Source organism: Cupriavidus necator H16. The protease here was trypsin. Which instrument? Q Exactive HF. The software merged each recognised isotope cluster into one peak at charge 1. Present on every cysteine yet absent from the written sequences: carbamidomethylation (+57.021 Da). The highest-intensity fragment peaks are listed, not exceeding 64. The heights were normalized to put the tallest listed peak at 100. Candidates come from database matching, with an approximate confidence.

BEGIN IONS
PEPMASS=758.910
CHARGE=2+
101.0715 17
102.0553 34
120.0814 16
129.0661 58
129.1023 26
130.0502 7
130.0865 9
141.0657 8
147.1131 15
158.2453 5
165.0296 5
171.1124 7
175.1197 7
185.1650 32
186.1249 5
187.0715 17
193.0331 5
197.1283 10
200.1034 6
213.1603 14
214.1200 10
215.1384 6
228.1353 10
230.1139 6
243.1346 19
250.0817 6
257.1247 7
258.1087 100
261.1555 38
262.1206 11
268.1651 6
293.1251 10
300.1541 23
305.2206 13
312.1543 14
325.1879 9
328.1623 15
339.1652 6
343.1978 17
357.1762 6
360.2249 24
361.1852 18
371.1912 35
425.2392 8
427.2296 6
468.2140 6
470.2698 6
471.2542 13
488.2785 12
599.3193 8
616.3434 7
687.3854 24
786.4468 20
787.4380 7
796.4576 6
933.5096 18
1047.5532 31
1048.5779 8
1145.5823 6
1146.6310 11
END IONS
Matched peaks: 147.1131 y1 +K; 261.1555 y3 +GG; 360.2249 y4 +V; 488.2785 y5 +Q; 616.3434 y6 +Q; 687.3854 y7 +A; 786.4468 y8 +V; 933.5096 y9 +F; 1047.5532 y10 +N; 1146.6310 y11 +V; 129.0661 b2 +AG; 258.1087 b3 +E; 371.1912 b4 +L; 470.2698 b5 +V; 129.1023 y1-H2O; 130.0865 y1-NH3; 186.1249 y2-H2O; 343.1978 y4-NH3; 471.2542 y5-NH3; 599.3193 y6-NH3; 101.0715 a2; 230.1139 a3; 171.1124 VA internal; 185.1650 LV-CO internal; 187.0715 GE internal; 200.1034 AQ internal; 213.1603 LV internal; 214.1200 VN internal; 215.1384 EL-CO internal; 228.1353 QV internal; 243.1346 EL internal; 257.1247 QQ internal; 262.1206 NF internal; 300.1541 GEL internal; 328.1623 AQQ internal; 361.1852 VNF internal; 427.2296 VAQQ internal; 102.0553 Imm-E; 120.0814 Imm-F
Proposed peptide: AGELVNFVAQQVGGK
Match confidence: 99%
Other possibilities: nothing close
Formula: C67H109N19O21; Bond coverage: 12 of 14; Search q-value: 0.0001; Protein's organism: Cupriavidus necator